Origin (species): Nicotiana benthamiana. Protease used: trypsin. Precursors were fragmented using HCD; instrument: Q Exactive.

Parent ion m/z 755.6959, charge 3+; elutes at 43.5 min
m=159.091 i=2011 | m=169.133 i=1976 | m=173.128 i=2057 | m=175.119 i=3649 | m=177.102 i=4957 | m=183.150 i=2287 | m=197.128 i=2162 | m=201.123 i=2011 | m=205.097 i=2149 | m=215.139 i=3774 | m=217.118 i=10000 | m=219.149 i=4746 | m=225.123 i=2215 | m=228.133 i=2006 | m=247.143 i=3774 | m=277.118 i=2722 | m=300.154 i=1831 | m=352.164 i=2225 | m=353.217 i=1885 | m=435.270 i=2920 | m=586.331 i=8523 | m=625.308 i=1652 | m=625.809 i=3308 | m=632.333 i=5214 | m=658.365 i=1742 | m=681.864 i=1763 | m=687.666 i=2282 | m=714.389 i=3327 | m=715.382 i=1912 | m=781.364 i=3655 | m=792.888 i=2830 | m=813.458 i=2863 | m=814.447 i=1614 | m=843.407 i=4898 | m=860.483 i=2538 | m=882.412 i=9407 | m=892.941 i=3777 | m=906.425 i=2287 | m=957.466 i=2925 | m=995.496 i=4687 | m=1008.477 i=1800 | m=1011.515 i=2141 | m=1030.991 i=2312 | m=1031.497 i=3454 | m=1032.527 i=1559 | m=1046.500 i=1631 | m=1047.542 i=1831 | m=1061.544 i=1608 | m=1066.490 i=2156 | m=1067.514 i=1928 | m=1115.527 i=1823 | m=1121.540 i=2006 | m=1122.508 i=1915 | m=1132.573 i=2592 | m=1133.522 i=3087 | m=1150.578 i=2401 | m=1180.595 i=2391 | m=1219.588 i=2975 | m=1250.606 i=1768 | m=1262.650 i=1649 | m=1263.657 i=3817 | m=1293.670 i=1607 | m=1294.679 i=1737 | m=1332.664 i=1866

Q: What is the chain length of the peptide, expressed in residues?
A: Residue count: 19.

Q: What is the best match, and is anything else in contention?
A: GFFEVTHDISHLTC(cam)ADFLR, 0.99

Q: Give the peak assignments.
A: 175.119 y1 | 177.102 a2 | 205.097 b2 | 352.164 b3 | 435.270 y3 | 687.666 y17³⁺ | 781.364 y6 | 792.888 y13²⁺ | 843.407 y14²⁺ | 882.412 y7 | 892.941 y15²⁺ | 957.466 y16²⁺ | 995.496 y8 | 1030.991 y17²⁺ | 1031.497 y17²⁺ M+1 | 1046.500 b9 | 1115.527 b10-H2O | 1133.522 b10 | 1219.588 y10 | 1332.664 y11